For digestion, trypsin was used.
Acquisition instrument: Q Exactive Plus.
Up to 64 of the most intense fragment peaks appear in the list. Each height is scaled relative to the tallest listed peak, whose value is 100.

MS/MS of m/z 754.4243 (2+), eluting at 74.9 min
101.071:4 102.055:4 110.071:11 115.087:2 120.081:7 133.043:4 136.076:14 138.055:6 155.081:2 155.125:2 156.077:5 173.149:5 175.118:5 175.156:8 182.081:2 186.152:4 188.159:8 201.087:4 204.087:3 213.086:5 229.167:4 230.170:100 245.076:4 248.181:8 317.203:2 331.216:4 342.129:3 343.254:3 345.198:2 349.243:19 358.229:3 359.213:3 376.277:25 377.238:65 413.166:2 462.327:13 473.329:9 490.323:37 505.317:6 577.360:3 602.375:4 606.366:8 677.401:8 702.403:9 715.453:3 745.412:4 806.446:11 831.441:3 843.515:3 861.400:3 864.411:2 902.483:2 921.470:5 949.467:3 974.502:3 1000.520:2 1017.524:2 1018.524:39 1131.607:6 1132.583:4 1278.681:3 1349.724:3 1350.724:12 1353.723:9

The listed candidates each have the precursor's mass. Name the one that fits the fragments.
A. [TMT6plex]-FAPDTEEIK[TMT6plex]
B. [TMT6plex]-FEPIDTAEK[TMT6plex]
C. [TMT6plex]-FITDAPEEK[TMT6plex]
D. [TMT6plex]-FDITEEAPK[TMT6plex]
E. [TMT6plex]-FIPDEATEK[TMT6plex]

Chosen: E ([TMT6plex]-FIPDEATEK[TMT6plex]).

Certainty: 99%
Fragment annotation:
  230.170 tag ion
  377.238 b1+
  1018.524 y7+
  490.323 b2+
  376.277 y1+
  349.243 a1+
  462.327 a2+
  806.446 y5+
  702.403 b4+
  606.366 y3+
  677.401 y4+
  120.081 immonium F
  505.317 y2+
  1131.607 y8+
  213.086 int. PD
  921.470 y6+
  102.055 immonium E
  201.087 int. EA
  1132.583 b8+
  745.412 precursor-H2O++
  245.076 int. DE
  831.441 b5+
  342.129 int. PDE
  413.166 int. PDEA
  1000.520 y7-H2O+
  902.483 b6+